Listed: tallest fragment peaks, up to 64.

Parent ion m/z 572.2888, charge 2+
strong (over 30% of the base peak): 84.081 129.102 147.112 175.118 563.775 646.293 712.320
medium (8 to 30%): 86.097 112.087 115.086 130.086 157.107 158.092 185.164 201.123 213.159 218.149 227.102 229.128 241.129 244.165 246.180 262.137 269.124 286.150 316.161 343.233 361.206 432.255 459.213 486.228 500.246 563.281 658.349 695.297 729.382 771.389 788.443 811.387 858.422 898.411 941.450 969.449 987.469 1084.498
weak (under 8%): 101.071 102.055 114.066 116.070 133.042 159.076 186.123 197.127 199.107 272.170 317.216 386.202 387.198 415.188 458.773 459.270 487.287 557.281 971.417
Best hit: REEAPEVSAR
Estimated confidence: secure, 99%
Next best: none
Modified residues: none
Monoisotopic mass: 1142.5680 Da
Error: -4.3 ppm
Cleavages seen: 8 of 9
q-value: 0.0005
Taxon: Nitrospira moscoviensis
Precursor neutral mass: 1142.563 Da
Interpreted peaks: parent-NH3++ 563.775, y1 175.118, b6 712.320, y4 432.255, y1-NH3 158.092, Imm-R-NH3 112.087, y1-H2O 157.107, y9 987.469, y7 729.382, b4 486.228, y8 858.422, y2-NH3 229.128, y3-NH3 316.161, b9 969.449, y6 658.349, b6-NH3 695.297, b2-NH3 269.124, b8 898.411, b2 286.150, parent-H2O++ 563.281, int PE 227.102, b7 811.387, int SA 159.076, b3 415.188, a3 387.198, Imm-E 102.055, int PE-CO 199.107

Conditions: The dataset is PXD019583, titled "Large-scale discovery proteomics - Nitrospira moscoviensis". The sample is from Nitrospira moscoviensis. Recorded for this sample: run type: fraction series; strain: M-1; genome: NZ_CP011801.1; material: cells; medium: NOB mineral salts medium with nitrite; setting: membrane bioreactor, steady state; extract: soluble protein fraction, high pH reversed-phase fractionated; fraction: high pH fraction 1. Digested with trypsin. The instrument was Q Exactive.